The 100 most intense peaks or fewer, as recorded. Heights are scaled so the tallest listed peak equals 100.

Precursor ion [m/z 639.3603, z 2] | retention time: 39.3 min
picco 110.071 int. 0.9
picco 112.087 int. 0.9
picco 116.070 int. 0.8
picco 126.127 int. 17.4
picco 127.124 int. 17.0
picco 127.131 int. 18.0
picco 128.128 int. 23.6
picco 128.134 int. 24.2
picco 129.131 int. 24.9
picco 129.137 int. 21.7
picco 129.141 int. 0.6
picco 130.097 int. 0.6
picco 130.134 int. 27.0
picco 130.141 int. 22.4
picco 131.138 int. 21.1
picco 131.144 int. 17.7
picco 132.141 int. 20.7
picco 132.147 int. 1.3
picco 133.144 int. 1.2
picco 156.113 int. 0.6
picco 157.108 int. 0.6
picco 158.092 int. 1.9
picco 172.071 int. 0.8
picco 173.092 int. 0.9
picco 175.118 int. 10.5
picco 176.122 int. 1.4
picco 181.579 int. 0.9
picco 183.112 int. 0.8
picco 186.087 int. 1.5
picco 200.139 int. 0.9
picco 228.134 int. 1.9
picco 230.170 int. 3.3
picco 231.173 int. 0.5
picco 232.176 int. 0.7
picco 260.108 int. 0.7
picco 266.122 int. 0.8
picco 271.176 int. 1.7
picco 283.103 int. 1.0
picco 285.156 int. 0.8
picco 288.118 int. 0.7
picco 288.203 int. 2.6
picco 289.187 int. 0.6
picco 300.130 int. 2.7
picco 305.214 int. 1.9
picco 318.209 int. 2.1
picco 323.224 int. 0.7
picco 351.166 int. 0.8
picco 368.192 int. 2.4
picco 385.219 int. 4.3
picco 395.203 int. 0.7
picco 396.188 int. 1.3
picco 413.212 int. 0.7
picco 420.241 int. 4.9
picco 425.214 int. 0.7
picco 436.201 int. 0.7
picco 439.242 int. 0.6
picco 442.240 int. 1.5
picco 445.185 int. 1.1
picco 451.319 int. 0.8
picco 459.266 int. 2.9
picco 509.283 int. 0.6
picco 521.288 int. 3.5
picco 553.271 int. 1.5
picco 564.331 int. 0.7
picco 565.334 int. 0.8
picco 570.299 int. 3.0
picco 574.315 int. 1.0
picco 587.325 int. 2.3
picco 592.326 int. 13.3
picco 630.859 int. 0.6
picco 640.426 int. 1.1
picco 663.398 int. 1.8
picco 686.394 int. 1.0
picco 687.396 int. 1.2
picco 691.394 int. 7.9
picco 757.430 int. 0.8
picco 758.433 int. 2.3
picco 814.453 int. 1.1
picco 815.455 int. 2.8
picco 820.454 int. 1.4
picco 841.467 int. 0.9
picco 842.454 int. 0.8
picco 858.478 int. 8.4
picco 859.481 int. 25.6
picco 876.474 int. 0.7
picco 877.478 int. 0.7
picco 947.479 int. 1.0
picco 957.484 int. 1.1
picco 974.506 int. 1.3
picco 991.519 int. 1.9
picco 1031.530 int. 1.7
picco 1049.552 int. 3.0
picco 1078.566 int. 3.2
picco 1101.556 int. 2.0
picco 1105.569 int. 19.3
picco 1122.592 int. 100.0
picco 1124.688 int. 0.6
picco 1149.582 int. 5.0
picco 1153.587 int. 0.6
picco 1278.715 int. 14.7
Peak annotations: 175.118: y1 +R | 288.203: y2 +I | 459.266: y4 +GN | 587.325: y5 +Q | 686.394: y6 +V | 757.430: y7 +A | 858.478: y8 +T | 420.241: b1 +(+304.21)-D | 521.288: b2 +T | 592.326: b3 +A | 691.394: b4 +V | 876.474: b6 +QG | 157.108: y1-H2O | 158.092: y1-NH3 | 271.176: y2-NH3 | 385.219: y3-NH3 | 442.240: y4-NH3 | 570.299: y5-NH3 | 574.315: b3-H2O | 564.331: a3 | 663.398: a4 | 285.156: internal-VQG | 300.130: internal-QGN | 413.212: internal-QGNI | 112.087: imm R-NH3 | 305.214: intact tag | 126.127: reporter | 127.124: reporter | 127.131: reporter | 128.128: reporter | 128.134: reporter | 129.131: reporter | 129.137: reporter | 129.141: reporter | 130.134: reporter | 130.141: reporter | 131.138: reporter | 131.144: reporter | 132.141: reporter | 132.147: reporter | 133.144: reporter | 176.122: y1 M+1 | 877.478: b6 M+1
Proposed sequence: (+304.21)-DTAVQGNIR (high)
Monoisotopic mass: 1276.7060 Da | Intensity explained: 60% | From protein: Peflin (Pef1, Q8BFY6) | Precursor neutral mass: 1276.706 Da | Order not fixed by the main ion series: none

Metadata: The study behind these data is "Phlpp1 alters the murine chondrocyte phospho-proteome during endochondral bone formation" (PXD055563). The sample is from Mus musculus. Digest: trypsin. The instrument was Orbitrap Fusion Lumos.